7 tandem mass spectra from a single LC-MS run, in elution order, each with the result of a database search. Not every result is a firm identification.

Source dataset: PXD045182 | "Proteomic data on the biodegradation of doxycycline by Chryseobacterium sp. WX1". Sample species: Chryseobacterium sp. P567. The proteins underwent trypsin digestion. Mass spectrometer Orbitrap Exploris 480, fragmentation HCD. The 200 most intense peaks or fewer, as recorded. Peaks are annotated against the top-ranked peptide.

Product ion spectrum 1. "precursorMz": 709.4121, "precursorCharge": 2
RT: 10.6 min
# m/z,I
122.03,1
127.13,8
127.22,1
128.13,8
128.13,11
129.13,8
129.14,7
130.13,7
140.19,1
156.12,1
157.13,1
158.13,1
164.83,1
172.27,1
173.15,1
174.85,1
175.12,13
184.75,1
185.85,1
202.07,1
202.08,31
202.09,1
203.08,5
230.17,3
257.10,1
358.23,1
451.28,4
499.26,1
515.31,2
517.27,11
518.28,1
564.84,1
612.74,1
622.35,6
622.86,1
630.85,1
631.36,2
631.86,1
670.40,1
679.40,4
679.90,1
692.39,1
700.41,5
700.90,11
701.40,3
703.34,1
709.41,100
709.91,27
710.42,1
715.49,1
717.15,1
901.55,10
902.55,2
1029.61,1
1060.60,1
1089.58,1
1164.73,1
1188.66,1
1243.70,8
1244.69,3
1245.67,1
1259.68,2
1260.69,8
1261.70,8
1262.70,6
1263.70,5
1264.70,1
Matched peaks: 127.13: tag reporter, 128.13: tag reporter, 128.13: tag reporter, 129.13: tag reporter, 129.14: tag reporter, 130.13: tag reporter, 175.12: y1, 230.17: whole tag, 358.23: b1, 451.28: b4++, 499.26: y4-H2O, 515.31: b5++, 517.27: y4, 518.28: y4 iso1, 564.84: b6++, 622.35: b7++, 622.86: b7++ iso1, 700.41: prec-H2O++, 700.90: prec-NH3++, 701.40: prec-NH3++ iso1, 703.34: y6, 709.41: prec++, 709.91: prec++ iso1, 710.42: prec++ iso2, 715.49: b2, 901.55: b4, 902.55: b4 iso1, 1029.61: b5, 1060.60: y7, 1243.70: b7
Assignment: [+229.1629]-QK[+229.1629]ADQVDR
Estimated probability: 0.75

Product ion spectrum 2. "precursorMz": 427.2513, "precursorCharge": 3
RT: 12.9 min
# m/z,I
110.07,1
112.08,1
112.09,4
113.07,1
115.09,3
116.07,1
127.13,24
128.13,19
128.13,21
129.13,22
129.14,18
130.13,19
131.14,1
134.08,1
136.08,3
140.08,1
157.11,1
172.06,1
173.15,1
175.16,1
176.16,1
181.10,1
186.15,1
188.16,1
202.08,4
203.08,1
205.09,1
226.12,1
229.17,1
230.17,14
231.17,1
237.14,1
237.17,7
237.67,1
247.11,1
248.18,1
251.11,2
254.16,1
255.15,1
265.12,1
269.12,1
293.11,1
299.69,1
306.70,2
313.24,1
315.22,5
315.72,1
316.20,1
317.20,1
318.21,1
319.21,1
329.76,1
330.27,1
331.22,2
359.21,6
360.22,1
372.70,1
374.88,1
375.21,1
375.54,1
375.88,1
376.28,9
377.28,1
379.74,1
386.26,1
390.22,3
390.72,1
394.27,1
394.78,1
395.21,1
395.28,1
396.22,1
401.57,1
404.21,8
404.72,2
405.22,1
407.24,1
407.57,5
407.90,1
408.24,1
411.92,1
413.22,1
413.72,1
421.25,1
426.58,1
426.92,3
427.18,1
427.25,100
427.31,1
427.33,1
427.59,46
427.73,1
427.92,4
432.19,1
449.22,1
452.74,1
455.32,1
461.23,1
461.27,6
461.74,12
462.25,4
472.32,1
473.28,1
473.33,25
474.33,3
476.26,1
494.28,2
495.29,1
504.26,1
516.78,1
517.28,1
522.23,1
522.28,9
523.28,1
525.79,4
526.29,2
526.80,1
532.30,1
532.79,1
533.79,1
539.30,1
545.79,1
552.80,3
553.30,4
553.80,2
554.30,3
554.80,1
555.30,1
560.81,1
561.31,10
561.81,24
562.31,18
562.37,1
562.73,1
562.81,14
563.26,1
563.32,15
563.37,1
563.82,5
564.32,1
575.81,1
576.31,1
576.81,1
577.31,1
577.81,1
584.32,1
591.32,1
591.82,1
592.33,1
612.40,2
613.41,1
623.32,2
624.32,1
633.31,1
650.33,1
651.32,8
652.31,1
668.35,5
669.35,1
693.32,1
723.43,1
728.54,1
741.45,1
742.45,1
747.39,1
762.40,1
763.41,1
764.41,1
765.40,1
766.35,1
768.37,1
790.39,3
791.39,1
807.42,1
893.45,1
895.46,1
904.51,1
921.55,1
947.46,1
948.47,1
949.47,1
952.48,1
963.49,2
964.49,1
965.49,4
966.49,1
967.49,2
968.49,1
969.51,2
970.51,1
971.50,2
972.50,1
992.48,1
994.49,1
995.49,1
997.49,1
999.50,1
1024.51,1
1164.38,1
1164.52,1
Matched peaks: nothing assigned
Assignment: unassigned

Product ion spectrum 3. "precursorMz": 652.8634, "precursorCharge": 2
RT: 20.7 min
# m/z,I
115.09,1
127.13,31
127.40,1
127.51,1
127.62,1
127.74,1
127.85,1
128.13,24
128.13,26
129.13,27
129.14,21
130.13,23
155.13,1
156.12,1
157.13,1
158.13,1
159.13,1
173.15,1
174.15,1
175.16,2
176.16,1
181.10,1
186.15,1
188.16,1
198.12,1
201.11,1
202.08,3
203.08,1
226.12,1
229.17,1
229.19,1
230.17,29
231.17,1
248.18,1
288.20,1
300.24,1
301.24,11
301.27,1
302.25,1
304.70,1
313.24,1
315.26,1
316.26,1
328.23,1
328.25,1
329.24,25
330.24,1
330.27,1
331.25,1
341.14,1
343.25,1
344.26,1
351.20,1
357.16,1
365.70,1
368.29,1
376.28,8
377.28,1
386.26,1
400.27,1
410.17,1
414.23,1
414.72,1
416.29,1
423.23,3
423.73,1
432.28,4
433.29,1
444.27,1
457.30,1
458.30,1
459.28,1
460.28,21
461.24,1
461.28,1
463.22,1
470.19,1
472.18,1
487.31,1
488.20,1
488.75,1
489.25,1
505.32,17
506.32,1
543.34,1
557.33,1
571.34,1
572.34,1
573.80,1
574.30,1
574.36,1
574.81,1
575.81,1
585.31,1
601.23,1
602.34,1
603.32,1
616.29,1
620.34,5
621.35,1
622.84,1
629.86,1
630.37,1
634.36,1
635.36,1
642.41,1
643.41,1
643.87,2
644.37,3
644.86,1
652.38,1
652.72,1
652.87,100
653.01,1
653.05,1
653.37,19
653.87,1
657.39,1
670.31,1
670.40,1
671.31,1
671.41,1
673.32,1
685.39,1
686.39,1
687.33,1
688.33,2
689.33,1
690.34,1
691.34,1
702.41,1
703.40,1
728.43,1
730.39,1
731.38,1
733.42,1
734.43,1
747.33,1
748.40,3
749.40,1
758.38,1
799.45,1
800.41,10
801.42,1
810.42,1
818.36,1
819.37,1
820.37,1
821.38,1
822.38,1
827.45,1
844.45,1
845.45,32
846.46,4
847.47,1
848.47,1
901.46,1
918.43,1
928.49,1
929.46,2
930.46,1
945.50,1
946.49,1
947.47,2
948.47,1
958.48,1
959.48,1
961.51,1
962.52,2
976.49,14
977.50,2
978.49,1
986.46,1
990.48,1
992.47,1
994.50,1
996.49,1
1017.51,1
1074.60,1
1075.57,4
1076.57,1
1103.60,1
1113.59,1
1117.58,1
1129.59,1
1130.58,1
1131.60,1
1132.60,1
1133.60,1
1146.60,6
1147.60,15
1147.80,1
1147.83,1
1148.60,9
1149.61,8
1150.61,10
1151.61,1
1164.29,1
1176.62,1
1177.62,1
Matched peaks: 127.13: tag reporter, 128.13: tag reporter, 128.13: tag reporter, 129.13: tag reporter, 129.14: tag reporter, 130.13: tag reporter, 198.12: internal PQ-CO, 226.12: internal PQ, 230.17: whole tag, 231.17: whole tag iso1, 301.24: a1, 302.25: a1 iso1, 329.24: b1, 330.24: b1 iso1, 341.14: internal PQD, 357.16: internal MPQ, 365.70: y4-H2O++, 376.28: y1, 377.28: y1 iso1, 414.23: y5-H2O++, 414.72: y5-NH3++, 423.23: y5++, 423.73: y5++ iso1, 432.28: a2, 433.29: a2 iso1, 460.28: b2, 461.28: b2 iso1, 470.19: internal PQDE, 472.18: internal MPQD, 487.31: y2-H2O, 488.75: y6++, 489.25: y6++ iso1, 505.32: y2, 506.32: y2 iso1, 557.33: b3, 602.34: y3-H2O, 603.32: y3-NH3, 620.34: y3, 621.35: y3 iso1, 643.87: prec-H2O++, 652.87: prec++, 653.37: prec++ iso1, 653.87: prec++ iso2, 657.39: a4, 685.39: b4, 686.39: b4 iso1, 730.39: y4-H2O, 731.38: y4-NH3, 748.40: y4, 749.40: y4 iso1, 800.41: b5, 801.42: b5 iso1, 827.45: y5-H2O, 845.45: y5, 846.46: y5 iso1, 847.47: y5 iso2, 901.46: a6, 929.46: b6, 930.46: b6 iso1, 958.48: y6-H2O, 959.48: y6-H2O iso1, 976.49: y6, 977.50: y6 iso1
Assignment: [+229.1629]-VMPQDEK[+229.1629]
Estimated probability: 0.90
Calculated monoisotopic mass: 1303.7212 Da
Matched intensity: 80%
Bond coverage: 6 of 6
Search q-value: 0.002
Residues whose order the peaks leave open: none

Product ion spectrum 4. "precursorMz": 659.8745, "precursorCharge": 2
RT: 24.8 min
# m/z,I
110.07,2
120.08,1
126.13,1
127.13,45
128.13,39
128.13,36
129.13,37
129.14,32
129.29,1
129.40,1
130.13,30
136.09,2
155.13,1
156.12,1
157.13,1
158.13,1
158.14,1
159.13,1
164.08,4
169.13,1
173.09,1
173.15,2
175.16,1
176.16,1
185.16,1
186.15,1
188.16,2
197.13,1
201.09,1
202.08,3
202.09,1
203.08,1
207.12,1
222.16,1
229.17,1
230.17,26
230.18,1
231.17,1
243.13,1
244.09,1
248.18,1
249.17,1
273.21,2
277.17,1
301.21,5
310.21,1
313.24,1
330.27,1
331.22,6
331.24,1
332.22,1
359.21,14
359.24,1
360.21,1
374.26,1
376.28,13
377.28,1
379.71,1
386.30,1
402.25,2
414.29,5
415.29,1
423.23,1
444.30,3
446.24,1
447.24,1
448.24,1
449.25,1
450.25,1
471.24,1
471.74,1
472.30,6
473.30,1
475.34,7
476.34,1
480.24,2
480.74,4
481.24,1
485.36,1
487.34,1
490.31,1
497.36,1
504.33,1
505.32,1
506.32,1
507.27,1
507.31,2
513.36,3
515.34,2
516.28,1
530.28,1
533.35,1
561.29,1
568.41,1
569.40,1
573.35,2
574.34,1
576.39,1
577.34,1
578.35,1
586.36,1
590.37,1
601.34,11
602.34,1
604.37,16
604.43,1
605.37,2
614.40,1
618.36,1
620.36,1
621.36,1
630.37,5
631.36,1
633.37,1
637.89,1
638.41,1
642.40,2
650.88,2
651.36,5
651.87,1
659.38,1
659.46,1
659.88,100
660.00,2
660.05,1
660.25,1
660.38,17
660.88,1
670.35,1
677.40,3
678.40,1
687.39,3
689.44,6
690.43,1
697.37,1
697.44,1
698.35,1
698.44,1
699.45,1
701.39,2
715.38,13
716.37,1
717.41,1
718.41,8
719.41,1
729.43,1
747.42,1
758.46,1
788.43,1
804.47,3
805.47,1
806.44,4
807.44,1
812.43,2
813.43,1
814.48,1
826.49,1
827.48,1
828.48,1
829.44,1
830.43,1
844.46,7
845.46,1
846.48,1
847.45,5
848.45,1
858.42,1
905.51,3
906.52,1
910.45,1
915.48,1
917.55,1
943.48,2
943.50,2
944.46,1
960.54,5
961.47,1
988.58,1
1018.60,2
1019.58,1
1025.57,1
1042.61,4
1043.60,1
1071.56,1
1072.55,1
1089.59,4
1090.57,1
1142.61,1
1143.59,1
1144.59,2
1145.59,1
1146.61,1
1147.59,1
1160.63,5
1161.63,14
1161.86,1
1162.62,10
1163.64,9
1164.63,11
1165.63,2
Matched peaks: 126.13: tag reporter, 127.13: tag reporter, 128.13: tag reporter, 128.13: tag reporter, 129.13: tag reporter, 129.14: tag reporter, 130.13: tag reporter, 230.17: whole tag, 231.17: whole tag iso1, 331.22: a1, 332.22: a1 iso1, 359.21: b1, 360.21: b1 iso1, 376.28: y1, 377.28: y1 iso1, 444.30: a2, 472.30: b2, 473.30: b2 iso1, 507.31: y2, 573.35: a3, 586.36: y3-H2O, 601.34: b3, 602.34: b3 iso1, 604.37: y3, 605.37: y3 iso1, 650.88: prec-H2O++, 651.36: prec-NH3++, 651.87: prec-NH3++ iso1, 659.88: prec++, 687.39: a4, 697.37: b4-H2O, 698.35: b4-NH3, 701.39: y4-NH3, 715.38: b4, 718.41: y4, 719.41: y4 iso1, 812.43: b5, 813.43: b5 iso1, 830.43: y5-NH3, 847.45: y5, 915.48: a6, 943.48: b6, 960.54: y6
Assignment: [+229.1629]-EIENPMK[+229.1629]
Estimated probability: 0.95
Calculated monoisotopic mass: 1317.7368 Da
Matched intensity: 67%
Bond coverage: 6 of 6
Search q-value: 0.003
Residues whose order the peaks leave open: none

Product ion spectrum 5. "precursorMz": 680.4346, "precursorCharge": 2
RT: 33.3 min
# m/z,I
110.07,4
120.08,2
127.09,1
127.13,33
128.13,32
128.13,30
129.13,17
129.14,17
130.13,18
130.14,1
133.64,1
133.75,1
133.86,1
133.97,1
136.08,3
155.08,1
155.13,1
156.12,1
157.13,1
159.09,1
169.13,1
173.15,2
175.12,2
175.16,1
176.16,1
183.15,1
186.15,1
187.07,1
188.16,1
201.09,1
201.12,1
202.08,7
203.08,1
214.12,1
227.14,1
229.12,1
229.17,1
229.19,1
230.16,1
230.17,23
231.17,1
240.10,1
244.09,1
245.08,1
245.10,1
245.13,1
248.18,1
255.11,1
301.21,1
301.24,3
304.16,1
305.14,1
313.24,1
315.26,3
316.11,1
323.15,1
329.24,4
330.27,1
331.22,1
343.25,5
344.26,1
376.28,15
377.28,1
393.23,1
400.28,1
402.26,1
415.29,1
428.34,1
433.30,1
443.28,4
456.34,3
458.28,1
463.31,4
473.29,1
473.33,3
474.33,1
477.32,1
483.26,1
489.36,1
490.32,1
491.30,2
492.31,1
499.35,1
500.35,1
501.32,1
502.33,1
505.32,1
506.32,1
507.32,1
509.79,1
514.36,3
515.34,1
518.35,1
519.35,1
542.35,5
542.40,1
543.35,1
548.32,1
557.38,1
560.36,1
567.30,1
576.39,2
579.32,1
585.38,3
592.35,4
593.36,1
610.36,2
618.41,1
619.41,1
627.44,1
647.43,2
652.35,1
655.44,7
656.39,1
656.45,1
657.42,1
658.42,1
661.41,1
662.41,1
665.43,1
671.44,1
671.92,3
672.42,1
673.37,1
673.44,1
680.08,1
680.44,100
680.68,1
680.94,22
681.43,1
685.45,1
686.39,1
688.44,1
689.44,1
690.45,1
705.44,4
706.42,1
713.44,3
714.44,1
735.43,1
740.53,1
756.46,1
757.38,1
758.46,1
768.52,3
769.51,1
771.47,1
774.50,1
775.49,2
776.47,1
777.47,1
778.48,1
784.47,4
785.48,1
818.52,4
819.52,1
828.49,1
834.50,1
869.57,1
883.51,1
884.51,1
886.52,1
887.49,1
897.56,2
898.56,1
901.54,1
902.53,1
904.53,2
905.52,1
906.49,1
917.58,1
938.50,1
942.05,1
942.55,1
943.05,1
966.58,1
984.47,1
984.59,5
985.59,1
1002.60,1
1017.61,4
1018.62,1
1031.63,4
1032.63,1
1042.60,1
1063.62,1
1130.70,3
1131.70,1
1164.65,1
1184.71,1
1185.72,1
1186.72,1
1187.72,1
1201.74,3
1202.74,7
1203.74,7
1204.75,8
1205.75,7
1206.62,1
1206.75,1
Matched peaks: 127.13: tag reporter, 128.13: tag reporter, 128.13: tag reporter, 129.13: tag reporter, 129.14: tag reporter, 130.13: tag reporter, 130.14: tag reporter, 230.17: whole tag, 231.17: whole tag iso1, 301.24: a1, 329.24: b1, 376.28: y1, 377.28: y1 iso1, 415.29: a2, 443.28: b2, 473.29: y2-H2O, 491.30: y2, 492.31: y2 iso1, 514.36: a3, 542.35: b3, 543.35: b3 iso1, 592.35: y3, 593.36: y3 iso1, 627.44: a4, 655.44: b4, 671.92: prec-NH3++, 672.42: prec-NH3++ iso1, 680.44: prec++, 680.94: prec++ iso1, 705.44: y4, 740.53: a5, 768.52: b5, 818.52: y5, 819.52: y5 iso1, 869.57: b6, 917.58: y6, 966.58: b7-H2O, 984.59: b7, 985.59: b7 iso1, 1031.63: y7, 1032.63: y7 iso1
Assignment: [+229.1629]-VNVLITDK[+229.1629]
Estimated probability: 0.98
Calculated monoisotopic mass: 1358.8539 Da
Matched intensity: 68%
Bond coverage: 7 of 7
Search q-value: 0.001
Residues whose order the peaks leave open: none

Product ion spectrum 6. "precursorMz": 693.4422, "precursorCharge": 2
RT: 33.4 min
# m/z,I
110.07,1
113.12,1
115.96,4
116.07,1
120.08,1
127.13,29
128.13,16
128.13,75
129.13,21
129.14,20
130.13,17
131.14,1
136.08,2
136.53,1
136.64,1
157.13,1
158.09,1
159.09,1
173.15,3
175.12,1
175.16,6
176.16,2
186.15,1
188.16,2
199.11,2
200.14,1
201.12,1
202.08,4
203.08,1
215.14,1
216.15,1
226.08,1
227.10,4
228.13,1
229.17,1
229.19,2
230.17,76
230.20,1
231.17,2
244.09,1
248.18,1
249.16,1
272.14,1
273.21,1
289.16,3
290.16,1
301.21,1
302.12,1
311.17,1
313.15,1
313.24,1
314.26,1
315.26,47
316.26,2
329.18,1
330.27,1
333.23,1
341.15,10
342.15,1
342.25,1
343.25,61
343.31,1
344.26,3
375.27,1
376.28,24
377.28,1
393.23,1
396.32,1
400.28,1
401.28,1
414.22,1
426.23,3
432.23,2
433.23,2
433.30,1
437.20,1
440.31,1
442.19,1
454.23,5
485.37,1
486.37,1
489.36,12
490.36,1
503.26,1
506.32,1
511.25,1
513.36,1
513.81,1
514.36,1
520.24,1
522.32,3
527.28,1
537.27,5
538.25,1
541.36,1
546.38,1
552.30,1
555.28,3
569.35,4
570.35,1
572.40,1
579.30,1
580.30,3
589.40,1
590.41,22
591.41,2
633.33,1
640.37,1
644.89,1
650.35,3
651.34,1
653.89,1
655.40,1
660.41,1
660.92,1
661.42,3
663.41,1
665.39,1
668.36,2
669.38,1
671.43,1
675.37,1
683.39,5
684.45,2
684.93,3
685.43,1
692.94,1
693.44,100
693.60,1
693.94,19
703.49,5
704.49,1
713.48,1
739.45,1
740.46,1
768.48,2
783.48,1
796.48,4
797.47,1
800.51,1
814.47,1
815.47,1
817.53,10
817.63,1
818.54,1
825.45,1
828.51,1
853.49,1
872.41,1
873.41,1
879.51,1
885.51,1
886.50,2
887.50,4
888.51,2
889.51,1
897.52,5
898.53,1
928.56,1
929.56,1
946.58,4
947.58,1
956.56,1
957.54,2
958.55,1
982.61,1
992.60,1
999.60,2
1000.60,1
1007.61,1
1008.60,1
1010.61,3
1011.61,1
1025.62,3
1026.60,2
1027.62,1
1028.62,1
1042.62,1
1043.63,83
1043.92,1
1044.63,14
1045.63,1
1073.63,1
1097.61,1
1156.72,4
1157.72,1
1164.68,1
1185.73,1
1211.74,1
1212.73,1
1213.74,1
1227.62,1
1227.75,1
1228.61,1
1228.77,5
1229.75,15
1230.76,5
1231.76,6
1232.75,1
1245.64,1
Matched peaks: 127.13: tag reporter, 128.13: tag reporter, 128.13: tag reporter, 129.13: tag reporter, 129.14: tag reporter, 130.13: tag reporter, 131.14: tag reporter, 199.11: internal PE-CO, 200.14: internal NI-CO, 215.14: internal IT, 226.08: internal EN-H2O, 227.10: internal PE, 228.13: internal NI, 230.17: whole tag, 231.17: whole tag iso1, 244.09: internal EN, 311.17: internal NIT-H2O, 315.26: a1, 316.26: a1 iso1, 329.18: internal NIT, 341.15: internal PEN, 342.15: internal PEN iso1, 343.25: b1, 344.26: b1 iso1, 376.28: y1, 377.28: y1 iso1, 440.31: b2, 454.23: internal PENI, 489.36: y2, 490.36: y2 iso1, 513.81: y7-NH3++, 522.32: y7++, 541.36: a3, 555.28: internal PENIT, 569.35: b3, 570.35: b3 iso1, 572.40: y3-H2O, 590.41: y3, 591.41: y3 iso1, 655.40: a4, 665.39: b4-H2O, 668.36: internal PENITI, 683.39: b4, 684.93: prec-NH3++, 685.43: prec-NH3++ iso1, 693.44: prec++, 693.94: prec++ iso1, 703.49: y4, 704.49: y4 iso1, 768.48: a5, 796.48: b5, 800.51: y5-NH3, 817.53: y5, 818.54: y5 iso1, 879.51: b6-H2O, 897.52: b6, 898.53: b6 iso1, 928.56: y6-H2O, 946.58: y6, 947.58: y6 iso1, 982.61: a7, 992.60: b7-H2O, 1010.61: b7, 1011.61: b7 iso1, 1025.62: y7-H2O, 1026.60: y7-NH3, 1043.63: y7, 1044.63: y7 iso1, 1045.63: y7 iso2
Assignment: [+229.1629]-IPENITIK[+229.1629]
Estimated probability: 0.98
Calculated monoisotopic mass: 1384.8695 Da
Matched intensity: 82%
Bond coverage: 7 of 7
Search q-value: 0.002
Residues whose order the peaks leave open: none

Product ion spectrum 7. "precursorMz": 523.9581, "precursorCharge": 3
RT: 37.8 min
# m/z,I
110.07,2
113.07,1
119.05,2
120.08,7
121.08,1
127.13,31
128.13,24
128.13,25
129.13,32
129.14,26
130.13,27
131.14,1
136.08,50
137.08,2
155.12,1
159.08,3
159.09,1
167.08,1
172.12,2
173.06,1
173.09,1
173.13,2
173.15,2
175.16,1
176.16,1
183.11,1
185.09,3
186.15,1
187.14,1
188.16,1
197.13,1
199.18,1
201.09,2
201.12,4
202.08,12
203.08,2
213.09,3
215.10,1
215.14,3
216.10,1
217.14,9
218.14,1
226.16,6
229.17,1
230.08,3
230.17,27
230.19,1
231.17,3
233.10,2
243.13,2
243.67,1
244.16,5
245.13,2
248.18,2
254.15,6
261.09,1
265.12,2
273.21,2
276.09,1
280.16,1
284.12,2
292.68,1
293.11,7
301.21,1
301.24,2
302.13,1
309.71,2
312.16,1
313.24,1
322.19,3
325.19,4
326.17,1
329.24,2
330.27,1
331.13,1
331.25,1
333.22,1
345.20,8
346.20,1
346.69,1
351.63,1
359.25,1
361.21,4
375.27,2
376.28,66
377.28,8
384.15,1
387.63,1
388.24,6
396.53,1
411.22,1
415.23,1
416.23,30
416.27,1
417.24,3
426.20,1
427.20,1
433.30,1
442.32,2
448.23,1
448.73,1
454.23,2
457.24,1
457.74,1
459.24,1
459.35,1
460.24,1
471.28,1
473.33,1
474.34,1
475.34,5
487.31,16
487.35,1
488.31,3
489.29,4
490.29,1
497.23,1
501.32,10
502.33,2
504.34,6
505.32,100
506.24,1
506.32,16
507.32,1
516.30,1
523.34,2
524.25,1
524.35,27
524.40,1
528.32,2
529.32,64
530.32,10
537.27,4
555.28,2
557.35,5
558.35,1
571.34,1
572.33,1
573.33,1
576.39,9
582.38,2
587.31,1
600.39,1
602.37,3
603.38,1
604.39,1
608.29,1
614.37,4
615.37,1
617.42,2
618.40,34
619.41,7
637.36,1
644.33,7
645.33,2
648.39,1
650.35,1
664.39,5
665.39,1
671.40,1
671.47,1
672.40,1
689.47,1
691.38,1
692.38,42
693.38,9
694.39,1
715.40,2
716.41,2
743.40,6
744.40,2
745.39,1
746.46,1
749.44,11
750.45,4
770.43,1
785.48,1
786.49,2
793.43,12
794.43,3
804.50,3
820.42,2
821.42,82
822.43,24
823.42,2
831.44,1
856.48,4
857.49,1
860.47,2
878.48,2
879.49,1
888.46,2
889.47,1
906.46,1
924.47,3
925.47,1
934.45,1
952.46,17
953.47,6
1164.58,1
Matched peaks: 127.13: tag reporter, 128.13: tag reporter, 128.13: tag reporter, 129.13: tag reporter, 129.14: tag reporter, 130.13: tag reporter, 131.14: tag reporter, 136.08: imm(Y), 137.08: imm(Y) iso1, 215.14: internal IE-CO, 217.14: internal MI-CO, 218.14: internal MI-CO iso1, 230.17: whole tag, 231.17: whole tag iso1, 233.10: internal EM-CO, 243.13: internal IE, 244.16: y2-H2O++, 245.13: internal MI, 261.09: internal EM, 265.12: internal YE-CO, 293.11: internal YE, 309.71: y3++, 345.20: b1, 346.20: b1 iso1, 359.25: y1-NH3, 376.28: y1, 377.28: y1 iso1, 388.24: a2, 416.23: b2, 417.24: b2 iso1, 487.31: y2-H2O, 488.31: y2-H2O iso1, 501.32: a3, 502.33: a3 iso1, 505.32: y2, 506.32: y2 iso1, 507.32: y2 iso2, 529.32: b3, 530.32: b3 iso1, 600.39: y3-H2O, 618.40: y3, 619.41: y3 iso1, 664.39: a4, 665.39: a4 iso1, 692.38: b4, 693.38: b4 iso1, 694.39: b4 iso2, 749.44: y4, 750.45: y4 iso1, 793.43: a5, 794.43: a5 iso1, 821.42: b5, 822.43: b5 iso1, 823.42: b5 iso2, 860.47: y5-H2O, 878.48: y5, 879.49: y5 iso1, 924.47: a6, 925.47: a6 iso1, 934.45: b6-H2O, 952.46: b6, 953.47: b6 iso1
Assignment: [+229.1629]-DAIYEMIEK[+229.1629]
Estimated probability: 0.99
Calculated monoisotopic mass: 1568.8526 Da
Matched intensity: 77%
Bond coverage: 8 of 8
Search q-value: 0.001
Residues whose order the peaks leave open: none